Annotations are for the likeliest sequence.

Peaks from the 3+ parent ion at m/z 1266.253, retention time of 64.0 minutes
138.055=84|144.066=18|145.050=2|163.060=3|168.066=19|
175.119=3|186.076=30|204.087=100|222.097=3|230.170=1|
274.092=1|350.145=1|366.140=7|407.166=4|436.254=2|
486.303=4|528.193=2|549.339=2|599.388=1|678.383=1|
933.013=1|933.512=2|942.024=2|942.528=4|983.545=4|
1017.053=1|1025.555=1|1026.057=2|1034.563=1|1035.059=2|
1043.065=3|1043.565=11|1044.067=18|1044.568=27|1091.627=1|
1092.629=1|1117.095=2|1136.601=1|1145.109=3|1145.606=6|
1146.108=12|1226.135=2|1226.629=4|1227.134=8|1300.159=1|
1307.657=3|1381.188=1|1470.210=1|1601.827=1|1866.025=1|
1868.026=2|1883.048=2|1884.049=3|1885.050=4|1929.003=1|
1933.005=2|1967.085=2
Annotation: nothing assigned
Call: unknown
Neutral mass: 3795.737 Da

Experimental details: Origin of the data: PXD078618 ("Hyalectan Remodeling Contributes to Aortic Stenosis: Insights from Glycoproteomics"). The sample material stems from Homo sapiens. Glycoproteomic profiling of human aortic valve leaflets to study extracellular matrix and proteoglycan (hyalectan) remodeling in calcific aortic valve disease. Control valves from transplant donors were compared with noncalcified and calcified regions of diseased valves, multiplexed by TMTpro labelling with a pooled reference channel. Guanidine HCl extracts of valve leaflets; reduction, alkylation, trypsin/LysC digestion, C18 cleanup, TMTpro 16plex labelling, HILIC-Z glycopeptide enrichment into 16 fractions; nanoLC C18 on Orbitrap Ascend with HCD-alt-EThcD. Recorded for this sample: material: aortic valve leaflet; extract: guanidine HCl extract, glycopeptide enriched (HILIC-Z); multiplexed groups: control valve, noncalcified and calcified regions of diseased valve, pooled reference. Proteolysis: trypsin. The mass spectrometer used was Orbitrap Ascend, with HCD as the fragmentation method.